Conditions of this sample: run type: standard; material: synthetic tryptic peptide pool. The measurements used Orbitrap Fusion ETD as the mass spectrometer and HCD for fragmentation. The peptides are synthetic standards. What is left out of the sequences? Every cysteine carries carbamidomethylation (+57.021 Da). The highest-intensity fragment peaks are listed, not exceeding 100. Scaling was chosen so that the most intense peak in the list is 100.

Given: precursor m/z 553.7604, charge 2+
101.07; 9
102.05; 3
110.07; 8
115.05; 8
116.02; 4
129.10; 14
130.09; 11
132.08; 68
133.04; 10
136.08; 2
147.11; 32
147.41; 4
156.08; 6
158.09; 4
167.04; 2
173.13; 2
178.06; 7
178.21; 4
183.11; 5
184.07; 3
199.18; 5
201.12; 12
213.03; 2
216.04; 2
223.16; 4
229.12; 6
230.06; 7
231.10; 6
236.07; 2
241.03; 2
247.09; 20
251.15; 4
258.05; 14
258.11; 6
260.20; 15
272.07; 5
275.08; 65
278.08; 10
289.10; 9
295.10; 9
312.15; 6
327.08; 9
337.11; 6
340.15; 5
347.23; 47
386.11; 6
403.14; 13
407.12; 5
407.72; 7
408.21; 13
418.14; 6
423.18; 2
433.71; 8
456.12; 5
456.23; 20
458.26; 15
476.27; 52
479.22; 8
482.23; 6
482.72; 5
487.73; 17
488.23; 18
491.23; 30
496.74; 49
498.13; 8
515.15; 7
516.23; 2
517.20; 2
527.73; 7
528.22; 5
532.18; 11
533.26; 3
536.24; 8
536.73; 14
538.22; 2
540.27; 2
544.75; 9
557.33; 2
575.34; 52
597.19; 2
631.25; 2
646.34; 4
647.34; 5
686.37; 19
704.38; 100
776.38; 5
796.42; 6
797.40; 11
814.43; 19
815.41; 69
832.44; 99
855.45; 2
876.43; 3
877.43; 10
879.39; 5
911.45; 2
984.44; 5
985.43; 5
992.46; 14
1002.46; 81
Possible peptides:
  NCQEVESLK: 99%
Molecular formula: C44H75N13O18S; Monoisotopic mass: 1105.5074 Da; Precursor mass error: -1.0 ppm; Intensity explained: 64%; Bonds covered: 8 of 8; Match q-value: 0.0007; Peptide ends: one end was not made by the enzyme; Order not shown by the fragments: none
Explained peaks: 101.07 -> Imm-Q; 102.05 -> Imm-E; 129.10 -> y1-H2O; 130.09 -> y1-NH3; 133.04 -> Imm-C(cam); 147.11 -> y1; 173.13 -> int SL-CO; 183.11 -> int SL-H2O; 201.12 -> int SL; 229.12 -> int EV; 247.09 -> a2; 258.05 -> b2-NH3; 258.11 -> int QE; 260.20 -> y2; 275.08 -> b2; 289.10 -> int CQ; 347.23 -> y3; 386.11 -> b3-NH3; 403.14 -> b3; 407.72 -> y7-H2O++; 408.21 -> y7-NH3++; 418.14 -> int CQE; 458.26 -> y4-H2O; 476.27 -> y4; 487.73 -> y8-H2O++; 488.23 -> y8-NH3++; 496.74 -> y8++; 515.15 -> b4-NH3; 517.20 -> int CQEV; 532.18 -> b4; 557.33 -> y5-H2O; 575.34 -> y5; 631.25 -> b5; 686.37 -> y6-H2O; 704.38 -> y6; 814.43 -> y7-H2O; 815.41 -> y7-NH3; 832.44 -> y7; 992.46 -> y8